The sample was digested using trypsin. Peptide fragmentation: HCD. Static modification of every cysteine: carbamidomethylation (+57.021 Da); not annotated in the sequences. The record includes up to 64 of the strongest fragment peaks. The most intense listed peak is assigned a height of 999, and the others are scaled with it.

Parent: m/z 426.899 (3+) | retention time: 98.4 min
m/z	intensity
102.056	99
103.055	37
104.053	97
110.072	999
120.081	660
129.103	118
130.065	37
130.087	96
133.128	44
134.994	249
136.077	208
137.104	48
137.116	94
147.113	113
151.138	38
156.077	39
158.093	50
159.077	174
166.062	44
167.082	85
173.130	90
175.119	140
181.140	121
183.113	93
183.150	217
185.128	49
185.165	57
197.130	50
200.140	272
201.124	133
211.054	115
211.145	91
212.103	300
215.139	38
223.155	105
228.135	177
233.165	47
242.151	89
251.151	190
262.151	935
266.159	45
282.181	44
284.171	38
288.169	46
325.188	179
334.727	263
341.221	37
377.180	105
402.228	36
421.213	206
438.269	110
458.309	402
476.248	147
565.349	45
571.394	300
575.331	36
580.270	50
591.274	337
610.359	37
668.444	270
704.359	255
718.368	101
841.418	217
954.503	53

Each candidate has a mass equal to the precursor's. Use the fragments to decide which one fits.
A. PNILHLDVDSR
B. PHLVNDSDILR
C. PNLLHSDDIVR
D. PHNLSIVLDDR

A; PNILHLDVDSR. b and y ions with a match: 15 for A, 2 for B, 10 for C and 1 for D.

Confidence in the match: 99%
Labelled peaks: y1 at 175.119, y2 at 262.151, y3 at 377.180, y4 at 476.248, y5 at 591.274, y6 at 704.359, y7 at 841.418, y7^2+ at 421.213, y8 at 954.503, b2 at 212.103, b3 at 325.188, b4 at 438.269, b5 at 575.331, b5^2+ at 288.169, b7^2+ at 402.228, y1-NH3 at 158.093, internal-NI-CO at 200.140, internal-LH-CO at 223.155, internal-NI at 228.135, internal-LH at 251.151, internal-NIL at 341.221, immonium H at 110.072